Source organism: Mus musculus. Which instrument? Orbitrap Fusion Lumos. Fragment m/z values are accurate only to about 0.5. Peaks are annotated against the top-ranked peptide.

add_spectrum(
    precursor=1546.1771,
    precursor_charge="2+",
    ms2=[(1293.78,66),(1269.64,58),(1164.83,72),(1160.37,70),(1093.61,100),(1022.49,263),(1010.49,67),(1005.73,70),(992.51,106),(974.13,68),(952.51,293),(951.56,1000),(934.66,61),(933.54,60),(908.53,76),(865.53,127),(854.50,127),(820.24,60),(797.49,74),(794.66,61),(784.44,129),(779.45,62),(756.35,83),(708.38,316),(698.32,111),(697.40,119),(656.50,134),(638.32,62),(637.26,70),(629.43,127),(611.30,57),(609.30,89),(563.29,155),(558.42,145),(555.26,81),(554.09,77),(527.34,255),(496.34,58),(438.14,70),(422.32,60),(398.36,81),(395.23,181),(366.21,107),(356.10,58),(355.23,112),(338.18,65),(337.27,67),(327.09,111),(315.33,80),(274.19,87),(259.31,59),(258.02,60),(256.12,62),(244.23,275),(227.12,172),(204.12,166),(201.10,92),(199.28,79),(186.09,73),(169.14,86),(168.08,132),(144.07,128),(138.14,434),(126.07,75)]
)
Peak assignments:
244.23	y2
315.33	y3
558.42	y6
629.43	y7
797.49	y9
854.50	y10
951.56	y11
1022.49	y12
1093.61	y13
1164.83	y14
1293.78	y15
908.53	y20^2
992.51	y22^2
496.34	b5
227.12	y2-NH3
611.30	y7-H2O
779.45	y9-H2O
933.54	y11-H2O
934.66	y11-NH3
199.28	b2-H3PO4
256.12	b3-H3PO4
327.09	b4-H3PO4
398.36	b5-H3PO4
527.34	b6-H3PO4
784.44	b8-H3PO4
1010.49	b10-H3PO4
952.51	y11 iso1
Putative peptide: S(ph)EGAAEEQPEPAPAPEQEAAAPGPAAGGEAPK, secure, 99%
Mass error: -1.9 ppm
Matched intensity: 51%
Protein: Brain acid soluble protein 1 (Basp1, Q91XV3)
Protein positions: 92-123
Measured neutral mass: 3090.340 Da
Stretches of unproven order: S1-A5, E6-E10, P11-A12, P13-Q17, P24-A25, G27-E29, P31-K32